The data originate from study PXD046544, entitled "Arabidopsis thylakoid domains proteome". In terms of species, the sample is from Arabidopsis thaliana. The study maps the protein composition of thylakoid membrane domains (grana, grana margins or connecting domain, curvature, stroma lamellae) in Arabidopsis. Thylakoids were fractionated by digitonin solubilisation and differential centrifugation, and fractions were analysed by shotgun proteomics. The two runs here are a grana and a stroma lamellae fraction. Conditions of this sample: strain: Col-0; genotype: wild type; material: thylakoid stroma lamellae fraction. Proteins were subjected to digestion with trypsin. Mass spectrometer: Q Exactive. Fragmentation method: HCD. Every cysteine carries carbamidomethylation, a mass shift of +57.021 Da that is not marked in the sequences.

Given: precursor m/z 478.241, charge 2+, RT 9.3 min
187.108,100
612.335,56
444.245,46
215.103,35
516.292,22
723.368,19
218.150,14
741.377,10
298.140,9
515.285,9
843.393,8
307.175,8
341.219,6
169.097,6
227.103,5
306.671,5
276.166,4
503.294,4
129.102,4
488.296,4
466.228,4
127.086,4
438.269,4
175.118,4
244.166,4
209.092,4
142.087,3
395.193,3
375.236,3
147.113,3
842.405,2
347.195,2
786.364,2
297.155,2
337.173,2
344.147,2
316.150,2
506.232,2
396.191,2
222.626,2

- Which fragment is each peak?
  y_1 147.11; y_2 218.15; y_3 347.20; y_4 444.25; y_4++ 222.63; y_5 515.29; y_6 612.34; y_6++ 306.67; y_7 741.38; b_2 215.10; b_3 344.15; y_1-H2O 129.10; y_7-H2O 723.37; a_2 187.11; a_3 316.15; PA internal 169.10; EP-H2O internal 209.09; EP internal 227.10; EPA internal 298.14; EPAP internal 395.19; PAPEA internal 466.23

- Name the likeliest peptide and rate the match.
  DVEPAPEAK
Posterior probability: 0.99
Could also be: n/a

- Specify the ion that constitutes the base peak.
  At m/z 187.108 the ion is a_2, which denotes the first 2 residues (DV), charge 1+, minus CO.

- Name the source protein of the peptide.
  Allene oxide cyclase 1, chloroplastic (AOC1, Q9LS03), residues 233 to 241 (not unique: other genes encoding it, 1).

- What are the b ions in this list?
  b2 and b3.

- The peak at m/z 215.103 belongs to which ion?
  m/z 215.103 is due to b_2, that is, the first 2 residues (DV), charge 1+.